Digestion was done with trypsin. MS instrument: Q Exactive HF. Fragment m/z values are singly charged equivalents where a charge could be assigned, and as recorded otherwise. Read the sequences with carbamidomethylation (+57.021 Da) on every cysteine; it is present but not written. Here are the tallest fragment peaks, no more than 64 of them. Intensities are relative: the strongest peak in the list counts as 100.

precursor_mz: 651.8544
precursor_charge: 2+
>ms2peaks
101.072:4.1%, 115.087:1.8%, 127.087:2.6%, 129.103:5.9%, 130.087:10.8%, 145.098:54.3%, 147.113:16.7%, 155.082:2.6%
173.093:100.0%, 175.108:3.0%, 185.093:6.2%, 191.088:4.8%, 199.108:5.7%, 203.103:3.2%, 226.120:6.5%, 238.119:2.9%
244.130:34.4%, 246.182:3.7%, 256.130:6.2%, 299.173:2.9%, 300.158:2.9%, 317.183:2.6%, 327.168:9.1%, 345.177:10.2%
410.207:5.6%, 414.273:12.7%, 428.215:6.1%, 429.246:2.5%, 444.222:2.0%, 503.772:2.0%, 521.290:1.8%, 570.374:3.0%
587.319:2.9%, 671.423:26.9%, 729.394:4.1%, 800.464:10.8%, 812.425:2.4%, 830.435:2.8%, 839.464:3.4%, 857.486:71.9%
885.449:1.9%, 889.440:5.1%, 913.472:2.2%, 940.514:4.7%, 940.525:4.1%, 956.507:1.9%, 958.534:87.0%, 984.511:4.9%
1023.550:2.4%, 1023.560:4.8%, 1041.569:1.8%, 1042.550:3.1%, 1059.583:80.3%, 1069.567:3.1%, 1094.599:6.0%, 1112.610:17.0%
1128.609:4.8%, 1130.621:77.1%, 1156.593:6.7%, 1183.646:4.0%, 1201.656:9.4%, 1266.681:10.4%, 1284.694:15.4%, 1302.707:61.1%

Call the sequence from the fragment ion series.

The precursor appears at m/z 651.8544 with charge 2+; its neutral mass is 1301.694 Da.

For the y series, read from the C-terminus and start from water plus a proton (19.018):
y1 147.113: +128.095 = K
y2 246.182: +99.069 = V
y4 414.273: +168.091 = a mass that would fit A + P
y5 570.374: +156.101 = R
y6 671.423: +101.049 = T
y7 800.464: +129.041 = E
y8 857.486: +57.022 = G
y9 958.534: +101.048 = T
y10 1059.583: +101.049 = T
y11 1130.621: +71.038 = A
y12 1201.656: +71.035 = A
Remainder from the last y ion to MH+: 101.05 = T

b-ion series, N-terminus onward, starting at 1.007 (a proton):
b2 173.093: +172.086 = a mass that would fit A + T
b3 244.130: +71.037 = A
b4 345.177: +101.047 = T
b? 889.440: +544.263 = an open gap
b? 1156.593: +267.153 = an open gap
What remains between the final b ion and the whole peptide (MH+, less water)? 128.10 = K

The steps fix TAATTGETR[gap 168.091]VK, where a mass stands for residues that they leave open.

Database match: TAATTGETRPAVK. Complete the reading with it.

168.091: PA, 168.090 by calculation
Total: 1301.694 Da calculated, 1301.694 Da from the precursor.

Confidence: 0.99
Assignments: b2 (173.093), y9 (958.534), y10 (1059.583), y11 (1130.621), y8 (857.486), precursor (1302.707), a2 (145.098), b3 (244.130), y6 (671.423), y11-H2O (1112.610), y1 (147.113), y4 (414.273), y1-NH3 (130.087), y7 (800.464), b4 (345.177), y12 (1201.656), b4-H2O (327.168), b12 (1156.593), b3-H2O (226.120), TT-H2O internal (185.093), b5-H2O (428.215), y1-H2O (129.103), b9 (889.440), a12 (1128.609), y9-H2O (940.525), y12-H2O (1183.646), y2 (246.182), TT internal (203.103), y10-NH3 (1042.550), y5 (570.374), TT-CO internal (175.108), b2-H2O (155.082), a4 (317.183), y8++ (429.246), GETR internal (444.222), y10-H2O++ (521.290), y10-H2O (1041.569)